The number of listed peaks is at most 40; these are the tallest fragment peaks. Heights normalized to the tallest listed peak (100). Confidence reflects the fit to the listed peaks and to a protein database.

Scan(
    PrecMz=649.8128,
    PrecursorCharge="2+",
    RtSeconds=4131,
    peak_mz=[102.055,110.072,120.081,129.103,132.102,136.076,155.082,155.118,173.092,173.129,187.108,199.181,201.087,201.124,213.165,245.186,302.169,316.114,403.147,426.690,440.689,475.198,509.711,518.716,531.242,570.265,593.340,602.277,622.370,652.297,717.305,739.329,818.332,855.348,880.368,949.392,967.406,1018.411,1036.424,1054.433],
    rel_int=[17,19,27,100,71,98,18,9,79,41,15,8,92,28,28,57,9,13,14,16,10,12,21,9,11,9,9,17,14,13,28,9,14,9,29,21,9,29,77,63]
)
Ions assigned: 132.102: y1 | 245.186: y2 | 201.087: b2 | 316.114: b3 | 403.147: b4 | 531.242: b5 | 602.277: b6 | 717.305: b7 | 880.368: b8 | 440.689: b8^2 | 967.406: b9 | 1054.433: b10 | 949.392: b9-18 | 475.198: b9-18^2 | 1036.424: b10-18 | 518.716: b10-18^2 | 173.092: a2 | 173.129: internal SI-28 | 201.124: internal SI | 102.055: immonium E | 136.076: immonium Y
Plausible peptides:
1. AEDSKADYSSIL | confident
Mods: none | Formula: C55H87N13O23 | Calculated mass: 1297.6038 Da | Intensity explained: 68% | Backbone bonds with an ion: 10 of 11 | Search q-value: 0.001 | Measured neutral mass: 1297.611 Da

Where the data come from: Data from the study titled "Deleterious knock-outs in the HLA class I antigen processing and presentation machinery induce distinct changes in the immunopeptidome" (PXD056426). The biological source of the sample is Homo sapiens. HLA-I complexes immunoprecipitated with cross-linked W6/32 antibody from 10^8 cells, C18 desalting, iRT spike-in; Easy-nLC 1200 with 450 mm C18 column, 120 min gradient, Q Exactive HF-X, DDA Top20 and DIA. Measurement was carried out with no protease digestion. Precursors were fragmented using HCD.